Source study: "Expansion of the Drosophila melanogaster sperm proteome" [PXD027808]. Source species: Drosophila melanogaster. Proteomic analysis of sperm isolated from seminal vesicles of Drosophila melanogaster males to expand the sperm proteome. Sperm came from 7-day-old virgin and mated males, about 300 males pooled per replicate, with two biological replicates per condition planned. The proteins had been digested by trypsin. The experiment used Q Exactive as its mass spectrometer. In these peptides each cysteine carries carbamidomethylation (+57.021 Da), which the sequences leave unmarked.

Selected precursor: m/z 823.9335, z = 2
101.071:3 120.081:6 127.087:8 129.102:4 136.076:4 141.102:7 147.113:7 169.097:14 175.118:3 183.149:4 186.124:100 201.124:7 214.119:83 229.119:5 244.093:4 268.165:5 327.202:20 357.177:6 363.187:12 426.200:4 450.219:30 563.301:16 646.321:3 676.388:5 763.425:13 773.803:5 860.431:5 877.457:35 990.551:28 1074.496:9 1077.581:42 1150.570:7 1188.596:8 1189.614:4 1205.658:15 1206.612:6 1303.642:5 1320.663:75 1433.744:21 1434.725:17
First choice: NVIDQSINSLLSSEK
Reliability: almost certain
PTMs: none | Elemental formula: C69H119N19O27 | Error: +0.1 ppm | Share of listed intensity explained: 82% | Bonds covered: 11 of 14 | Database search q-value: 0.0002 | Precursor neutral mass: 1645.852 Da | Residues whose order the peaks leave open: N1-V2, D4-Q5, S13-E14
Identified fragments:
immonium Q: 101.071
y(1)-H2O: 129.102
y(1): 147.113
a(2): 186.124
internal SI: 201.124
b(2): 214.119
internal ID: 229.119
internal DQ: 244.093
b(3): 327.202
internal IDQ: 357.177
y(3): 363.187
y(4): 450.219
y(5): 563.301
y(6): 676.388
y(7): 763.425
y(8)-NH3: 860.431
y(8): 877.457
y(9): 990.551
y(10): 1077.581
y(11)-NH3: 1188.596
y(12)-NH3: 1303.642
y(12): 1320.663
y(13): 1433.744